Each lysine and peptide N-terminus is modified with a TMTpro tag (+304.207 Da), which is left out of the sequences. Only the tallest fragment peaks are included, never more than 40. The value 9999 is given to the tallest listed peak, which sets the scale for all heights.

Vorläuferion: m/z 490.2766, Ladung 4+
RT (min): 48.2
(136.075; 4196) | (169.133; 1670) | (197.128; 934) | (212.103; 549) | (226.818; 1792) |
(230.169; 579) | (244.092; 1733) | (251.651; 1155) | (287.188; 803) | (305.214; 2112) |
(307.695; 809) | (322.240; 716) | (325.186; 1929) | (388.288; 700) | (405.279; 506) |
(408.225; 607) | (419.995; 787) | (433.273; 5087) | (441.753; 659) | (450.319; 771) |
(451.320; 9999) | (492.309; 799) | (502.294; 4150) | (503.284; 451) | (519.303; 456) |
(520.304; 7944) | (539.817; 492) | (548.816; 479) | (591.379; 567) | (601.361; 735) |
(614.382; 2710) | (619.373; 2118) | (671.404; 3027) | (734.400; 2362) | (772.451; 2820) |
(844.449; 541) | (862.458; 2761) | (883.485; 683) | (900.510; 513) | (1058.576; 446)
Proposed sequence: QSVDQPVQTGYK
Confidence in the match: 99%
PTMs: only the fixed ones; Elemental formula: C74[13C]14H142N18[15N]4O27; Explained intensity: 87%; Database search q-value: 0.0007; Order not shown by the fragments: P6-V7
Assigned peaks:
(136.075; 4196) "imm. Y" | (169.133; 1670) "internal PV-CO" | (197.128; 934) "internal PV" | (212.103; 549) "none" | (226.818; 1792) "none" |
(230.169; 579) "none" | (244.092; 1733) "internal DQ" | (251.651; 1155) "none" | (287.188; 803) "none" | (305.214; 2112) "tag ion" |
(307.695; 809) "y2^2+" | (322.240; 716) "none" | (325.186; 1929) "internal QPV" | (388.288; 700) "none" | (405.279; 506) "a1" |
(408.225; 607) "none" | (419.995; 787) "none" | (433.273; 5087) "b1" | (441.753; 659) "y5-H2O^2+" | (450.319; 771) "none" |
(451.320; 9999) "y1" | (492.309; 799) "a2" | (502.294; 4150) "b2-H2O" | (503.284; 451) "none" | (519.303; 456) "none" |
(520.304; 7944) "b2" | (539.817; 492) "y7-H2O^2+" | (548.816; 479) "y7^2+" | (591.379; 567) "a3" | (601.361; 735) "b3-H2O" |
(614.382; 2710) "y2" | (619.373; 2118) "b3" | (671.404; 3027) "y3" | (734.400; 2362) "b4" | (772.451; 2820) "y4" |
(844.449; 541) "b5-H2O" | (862.458; 2761) "b5" | (883.485; 683) "y5-NH3" | (900.510; 513) "y5" | (1058.576; 446) "b7"

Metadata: Digest: trypsin. Acquired on Orbitrap Fusion Lumos.